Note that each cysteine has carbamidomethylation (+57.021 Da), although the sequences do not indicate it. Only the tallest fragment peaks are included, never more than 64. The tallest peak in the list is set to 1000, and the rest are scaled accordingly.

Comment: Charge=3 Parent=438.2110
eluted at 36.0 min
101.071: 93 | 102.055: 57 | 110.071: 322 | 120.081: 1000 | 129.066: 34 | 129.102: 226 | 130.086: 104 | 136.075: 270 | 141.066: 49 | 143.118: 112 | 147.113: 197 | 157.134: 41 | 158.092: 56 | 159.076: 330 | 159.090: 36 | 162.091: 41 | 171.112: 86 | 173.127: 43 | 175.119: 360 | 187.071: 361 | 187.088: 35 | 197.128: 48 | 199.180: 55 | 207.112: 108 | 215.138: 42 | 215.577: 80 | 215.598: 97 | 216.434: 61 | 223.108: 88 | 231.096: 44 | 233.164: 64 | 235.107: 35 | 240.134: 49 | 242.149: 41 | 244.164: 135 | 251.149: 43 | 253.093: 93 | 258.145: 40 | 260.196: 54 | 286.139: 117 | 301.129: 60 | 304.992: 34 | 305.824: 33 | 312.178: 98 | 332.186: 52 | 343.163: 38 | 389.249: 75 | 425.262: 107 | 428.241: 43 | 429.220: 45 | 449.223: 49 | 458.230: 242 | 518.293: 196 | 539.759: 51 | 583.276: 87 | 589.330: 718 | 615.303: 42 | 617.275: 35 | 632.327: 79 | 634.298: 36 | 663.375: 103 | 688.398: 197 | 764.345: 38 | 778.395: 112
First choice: FSYHDTHIHR (99%)
Formula: C59H81N19O16; Calculated monoisotopic mass: 1311.6109 Da; Mass error: +0.2 ppm; Bond coverage: 8 of 9; Precursor neutral mass: 1311.611 Da; Termini: one end was not made by the enzyme; Residues the ladder does not order: T6-H7
Interpreted peaks: 175.119 [y1], 312.178 [y2], 425.262 [y3], 663.375 [y5], 332.186 [y5(2+)], 778.395 [y6], 458.230 [y7(2+)], 305.824 [y7(3+)], 539.759 [y8(2+)], 583.276 [y9(2+)], 235.107 [b2], 158.092 [y1-NH3], 449.223 [y7-H2O(2+)], 207.112 [a2], 110.071 [H immonium], 120.081 [F immonium], 136.075 [Y immonium]

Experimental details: Enzyme: trypsin. Peptides were fragmented with HCD and the spectra were recorded on Q Exactive HF-X.